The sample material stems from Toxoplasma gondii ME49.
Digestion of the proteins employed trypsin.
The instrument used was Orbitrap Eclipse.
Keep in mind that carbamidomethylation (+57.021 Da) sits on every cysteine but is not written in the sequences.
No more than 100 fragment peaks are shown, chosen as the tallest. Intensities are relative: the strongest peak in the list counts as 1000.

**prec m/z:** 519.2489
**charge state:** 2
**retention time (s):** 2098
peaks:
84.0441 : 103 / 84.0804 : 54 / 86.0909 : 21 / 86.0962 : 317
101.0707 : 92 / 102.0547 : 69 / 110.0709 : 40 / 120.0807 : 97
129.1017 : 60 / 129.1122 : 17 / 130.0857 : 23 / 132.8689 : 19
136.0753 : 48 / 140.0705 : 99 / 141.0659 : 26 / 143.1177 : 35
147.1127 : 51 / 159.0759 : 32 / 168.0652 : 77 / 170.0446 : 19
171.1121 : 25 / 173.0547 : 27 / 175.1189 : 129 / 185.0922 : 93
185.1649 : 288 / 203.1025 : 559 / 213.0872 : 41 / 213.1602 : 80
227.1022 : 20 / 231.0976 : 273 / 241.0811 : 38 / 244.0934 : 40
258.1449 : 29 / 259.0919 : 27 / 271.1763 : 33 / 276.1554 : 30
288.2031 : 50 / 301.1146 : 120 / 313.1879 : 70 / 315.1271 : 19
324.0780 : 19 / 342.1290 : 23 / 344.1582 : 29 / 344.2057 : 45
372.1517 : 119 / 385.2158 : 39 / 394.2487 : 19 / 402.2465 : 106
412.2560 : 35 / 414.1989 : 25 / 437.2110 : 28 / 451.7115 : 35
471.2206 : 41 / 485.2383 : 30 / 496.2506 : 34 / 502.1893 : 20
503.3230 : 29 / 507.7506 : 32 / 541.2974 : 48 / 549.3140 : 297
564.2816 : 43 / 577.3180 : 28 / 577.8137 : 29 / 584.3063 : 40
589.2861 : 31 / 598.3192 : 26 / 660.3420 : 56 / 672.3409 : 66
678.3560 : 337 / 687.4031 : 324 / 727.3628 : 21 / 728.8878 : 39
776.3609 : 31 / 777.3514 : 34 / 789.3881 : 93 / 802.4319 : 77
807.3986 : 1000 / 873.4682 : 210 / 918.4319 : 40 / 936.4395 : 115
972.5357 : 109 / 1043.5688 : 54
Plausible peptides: {"TEEEFNIR": "99%"}
Modified residues: none | Molecular formula: C44H68N12O17 | Theoretical neutral mass: 1036.4825 Da | Error: +0.7 ppm | Bond coverage: 7 of 7 | Organism: Toxoplasma gondii | Measured neutral mass: 1036.483 Da | Residues the ladder does not order: none
What each peak is: [(84.0441, "imm(E-H2O)"), (86.0962, "imm(L/I)"), (102.0547, "imm(E)"), (120.0807, "imm(F)"), (129.1122, "imm(R)"), (175.1189, "y1"), (203.1025, "a2"), (213.0872, "b2-H2O"), (231.0976, "b2"), (241.0811, "internal EE-H2O"), (259.0919, "internal EE"), (271.1763, "y2-NH3"), (288.2031, "y2"), (342.1290, "b3-H2O"), (385.2158, "y3-NH3"), (402.2465, "y3"), (549.3140, "y4"), (660.3420, "y5-H2O"), (678.3560, "y5"), (789.3881, "y6-H2O"), (807.3986, "y6"), (918.4319, "y7-H2O"), (936.4395, "y7")]
Likely co-fragmented peptide: VLGDQAVADPSKVEK (3+, m/z 519.28): y1 147.1127, b2 213.1602, y2 276.1554, b6 584.3063, y6 687.4031, y7 802.4319, y8 873.4682, y9 972.5357, y10 1043.5688